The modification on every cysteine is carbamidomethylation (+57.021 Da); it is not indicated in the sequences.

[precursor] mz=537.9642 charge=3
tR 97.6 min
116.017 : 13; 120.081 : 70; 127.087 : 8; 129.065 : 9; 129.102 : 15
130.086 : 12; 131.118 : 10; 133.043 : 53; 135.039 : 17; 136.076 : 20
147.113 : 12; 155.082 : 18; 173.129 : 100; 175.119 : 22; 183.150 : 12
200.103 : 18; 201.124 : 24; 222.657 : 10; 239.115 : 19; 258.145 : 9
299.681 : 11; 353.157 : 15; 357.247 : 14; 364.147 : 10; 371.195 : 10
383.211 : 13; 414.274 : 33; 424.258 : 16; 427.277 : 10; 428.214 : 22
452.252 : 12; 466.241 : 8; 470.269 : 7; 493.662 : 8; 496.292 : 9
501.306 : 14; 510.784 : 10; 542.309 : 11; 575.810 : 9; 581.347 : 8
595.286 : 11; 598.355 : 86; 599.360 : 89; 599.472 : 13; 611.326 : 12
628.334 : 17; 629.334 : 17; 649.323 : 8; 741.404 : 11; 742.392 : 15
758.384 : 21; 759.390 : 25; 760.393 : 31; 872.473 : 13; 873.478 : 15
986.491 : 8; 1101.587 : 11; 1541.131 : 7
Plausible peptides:
1. TVGAALDILCPSGPIK 99%
Modifications: only the fixed ones; Elemental formula: C71H122N18O22S; Calculated monoisotopic mass: 1610.8702 Da; Bonds covered: 10 of 15; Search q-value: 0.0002; From protein: Beta-galactosidase (GLB1, P16278); Observed mass: 1610.871 Da; Residues whose order the peaks leave open: T1-V2, A4-D7, P14-I15
Peak annotations: y1 147.113; y3 357.247; y4 414.274; y5 501.306; y6 598.355; y6^2+ 299.681; y7 758.384; y13^3+ 452.252; b2 201.124; b3 258.145; b7 628.334; b8 741.404; y1-H2O 129.102; y1-NH3 130.086; a2 173.129; internal GAA 200.103; internal AALD 371.195; immonium C(cam) 133.043

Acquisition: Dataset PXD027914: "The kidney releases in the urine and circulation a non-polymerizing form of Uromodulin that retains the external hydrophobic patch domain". Origin (species): Homo sapiens. Conditions of this sample: material: urine; method: Orbitrap Exploris 480, FAIMS 3 compensation voltages, 180 min gradient. enzyme=trypsin. Fragmentation was carried out by HCD.